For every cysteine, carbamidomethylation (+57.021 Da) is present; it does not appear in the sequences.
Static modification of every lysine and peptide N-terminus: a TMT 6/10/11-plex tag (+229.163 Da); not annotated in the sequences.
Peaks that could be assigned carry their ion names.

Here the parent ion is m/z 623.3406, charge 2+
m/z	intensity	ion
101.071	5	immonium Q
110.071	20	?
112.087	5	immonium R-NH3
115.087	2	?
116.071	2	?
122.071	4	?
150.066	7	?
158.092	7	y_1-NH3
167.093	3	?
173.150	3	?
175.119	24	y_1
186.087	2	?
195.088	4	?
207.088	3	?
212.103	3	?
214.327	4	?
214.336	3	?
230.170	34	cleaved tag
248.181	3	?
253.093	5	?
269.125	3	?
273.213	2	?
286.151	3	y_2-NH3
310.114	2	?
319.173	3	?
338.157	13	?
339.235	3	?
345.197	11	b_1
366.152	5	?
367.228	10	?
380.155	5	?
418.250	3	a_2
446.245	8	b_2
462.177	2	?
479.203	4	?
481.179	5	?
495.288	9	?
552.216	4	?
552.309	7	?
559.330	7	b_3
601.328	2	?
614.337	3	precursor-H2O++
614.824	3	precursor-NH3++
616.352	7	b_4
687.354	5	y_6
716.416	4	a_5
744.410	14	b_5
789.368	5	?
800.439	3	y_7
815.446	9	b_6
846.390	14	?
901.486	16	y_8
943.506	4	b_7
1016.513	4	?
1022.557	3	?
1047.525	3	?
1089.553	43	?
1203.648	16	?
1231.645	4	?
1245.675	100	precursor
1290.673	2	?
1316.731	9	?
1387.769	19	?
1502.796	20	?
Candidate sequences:
  DTLGQAQQR (secure)
Modified residues: only the fixed ones
Molecular formula: C48[13C]4H89N16[15N]O18
Monoisotopic mass: 1244.6676 Da
Share of listed intensity explained: 48%
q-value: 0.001
From protein: Calcium-binding and coiled-coil domain-containing protein 1 (CALCOCO1, Q9P1Z2)
Location: 326-334
Observed mass: 1244.667 Da
Residues the ladder does not order: none

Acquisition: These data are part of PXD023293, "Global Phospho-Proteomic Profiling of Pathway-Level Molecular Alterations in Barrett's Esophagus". Taxon: Homo sapiens. Sample details: material: esophageal biopsy; multiplexed: Barrett's esophagus, paired adjacent normal and non-Barrett's control biopsies. Protein digestion was performed with trypsin. Instrument = Q Exactive HF-X. Where isotope peaks gave a fragment's charge, it was converted to its singly charged m/z.